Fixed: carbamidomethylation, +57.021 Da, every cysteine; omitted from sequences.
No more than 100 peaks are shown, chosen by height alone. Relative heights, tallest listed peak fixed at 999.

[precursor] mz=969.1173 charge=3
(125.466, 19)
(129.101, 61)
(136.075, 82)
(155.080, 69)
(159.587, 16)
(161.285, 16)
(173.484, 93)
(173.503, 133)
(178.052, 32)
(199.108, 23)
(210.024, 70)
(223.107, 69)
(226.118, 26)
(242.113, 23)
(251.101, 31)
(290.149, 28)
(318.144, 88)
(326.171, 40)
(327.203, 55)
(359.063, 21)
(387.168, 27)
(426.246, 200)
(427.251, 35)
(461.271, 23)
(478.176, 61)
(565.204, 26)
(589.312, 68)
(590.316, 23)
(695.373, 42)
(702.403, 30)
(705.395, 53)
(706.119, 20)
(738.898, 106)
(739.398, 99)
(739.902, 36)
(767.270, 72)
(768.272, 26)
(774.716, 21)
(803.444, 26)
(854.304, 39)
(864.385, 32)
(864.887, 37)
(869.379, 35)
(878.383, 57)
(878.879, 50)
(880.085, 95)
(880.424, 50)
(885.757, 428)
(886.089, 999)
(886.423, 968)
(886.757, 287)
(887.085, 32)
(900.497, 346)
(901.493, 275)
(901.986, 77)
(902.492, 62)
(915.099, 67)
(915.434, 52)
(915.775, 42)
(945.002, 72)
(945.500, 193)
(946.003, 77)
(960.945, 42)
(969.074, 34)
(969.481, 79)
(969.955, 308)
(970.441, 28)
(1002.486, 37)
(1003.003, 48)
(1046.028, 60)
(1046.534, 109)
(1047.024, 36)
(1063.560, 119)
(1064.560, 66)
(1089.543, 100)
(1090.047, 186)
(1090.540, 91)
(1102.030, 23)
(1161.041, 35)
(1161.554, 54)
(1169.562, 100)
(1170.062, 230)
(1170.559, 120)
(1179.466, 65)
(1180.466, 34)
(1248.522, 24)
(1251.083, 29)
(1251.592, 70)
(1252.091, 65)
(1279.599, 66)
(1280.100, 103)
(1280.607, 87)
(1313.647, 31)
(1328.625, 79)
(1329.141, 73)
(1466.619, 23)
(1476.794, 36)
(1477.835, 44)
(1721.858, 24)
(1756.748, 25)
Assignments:
y4: 426.246
y5 +Y: 589.312
y6 +L: 702.403
y7 +T: 803.444
y8 +P: 900.497
y9 +Y: 1063.560
y13: 1476.794
y13^2: 738.898
y17^2: 945.002
y19^2 +SD: 1046.028
y20^2 +S: 1089.543
y21^2 +C: 1169.562
y22^2 +Y: 1251.083
y23^2 +G: 1279.599
y24^3 +P: 885.757
b2 +YS: 251.101
y9-NH3: 1046.534
y21-NH3^2: 1161.041
b4-H2O: 387.168
a2: 223.107
internal-SPG: 242.113
internal-PGY: 318.144
internal-PLD: 326.171
internal-PTK: 327.203
internal-PGYC: 478.176
immonium Y: 136.075
y4 13C: 427.251
y5 13C: 590.316
y13^2 13C: 739.398
y13^2 13C2: 739.902
y24^3 13C: 886.089
y24^3 13C2: 886.423
y24^3 13C3: 886.757
y8 13C: 901.493
y8 13C2: 902.492
y9 13C: 1064.560
y20^2 13C: 1090.047
y20^2 13C2: 1090.540
y21^2 13C: 1170.062
y21^2 13C2: 1170.559
y22^2 13C: 1251.592
y22^2 13C2: 1252.091
y23^2 13C: 1280.100
y23^2 13C2: 1280.607
Candidates, best first:
- YSPGYCSSDSPLDSPTKYPTLYPPGR (confidence 0.99)
Mods: only the fixed ones | Elemental formula: C130H189N31O43S | Mass error: +0.8 ppm | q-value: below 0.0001 | Organism: Mus musculus | Precursor neutral mass: 2904.330 Da

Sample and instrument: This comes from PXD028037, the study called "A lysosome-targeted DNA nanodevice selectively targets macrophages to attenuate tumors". Sample organism: Mus musculus. The proteins had been digested by trypsin. Instrument: Orbitrap Fusion Lumos; fragmentation: HCD.